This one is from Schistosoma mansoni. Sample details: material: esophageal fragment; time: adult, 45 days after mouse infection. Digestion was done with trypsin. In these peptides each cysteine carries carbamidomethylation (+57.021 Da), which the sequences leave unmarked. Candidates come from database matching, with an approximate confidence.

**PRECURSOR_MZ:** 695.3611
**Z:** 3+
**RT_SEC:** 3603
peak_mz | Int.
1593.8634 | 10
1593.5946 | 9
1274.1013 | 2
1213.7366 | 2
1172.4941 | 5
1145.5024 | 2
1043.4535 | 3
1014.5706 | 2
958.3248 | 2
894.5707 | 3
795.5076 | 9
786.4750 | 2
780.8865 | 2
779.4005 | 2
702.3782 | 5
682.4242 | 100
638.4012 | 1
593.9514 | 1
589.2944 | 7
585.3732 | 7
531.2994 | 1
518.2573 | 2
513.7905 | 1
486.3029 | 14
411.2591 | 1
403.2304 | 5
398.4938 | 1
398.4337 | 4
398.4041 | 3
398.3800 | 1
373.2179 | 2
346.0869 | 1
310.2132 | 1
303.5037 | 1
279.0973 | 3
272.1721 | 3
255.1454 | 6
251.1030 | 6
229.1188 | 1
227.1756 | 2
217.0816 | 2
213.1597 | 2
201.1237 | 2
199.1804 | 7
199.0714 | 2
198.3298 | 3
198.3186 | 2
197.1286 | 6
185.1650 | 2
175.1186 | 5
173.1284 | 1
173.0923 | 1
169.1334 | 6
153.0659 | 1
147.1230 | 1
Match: LLTESDEEGSEVIPVITPR
Conf.: confident, 99%
PTMs: none; Explained intensity: 68%; Cleavages seen: 9 of 18; Neutral mass: 2083.061 Da; Residues whose order the peaks leave open: T3-E11
Explained peaks:
169.13 → int PV-CO
175.12 → y1
185.17 → int VI-CO
197.13 → int PV
199.07 → int ES-H2O
199.18 → a2
201.12 → int EV-CO
213.16 → int VI
217.08 → int ES
227.18 → b2
229.12 → int EV
255.15 → y2-NH3
272.17 → y2
310.21 → b3-H2O
373.22 → y3
411.26 → int PVIT
486.30 → y4
585.37 → y5
682.42 → y6
795.51 → y7
894.57 → y8
1043.45 → b10-H2O
1172.49 → b11-H2O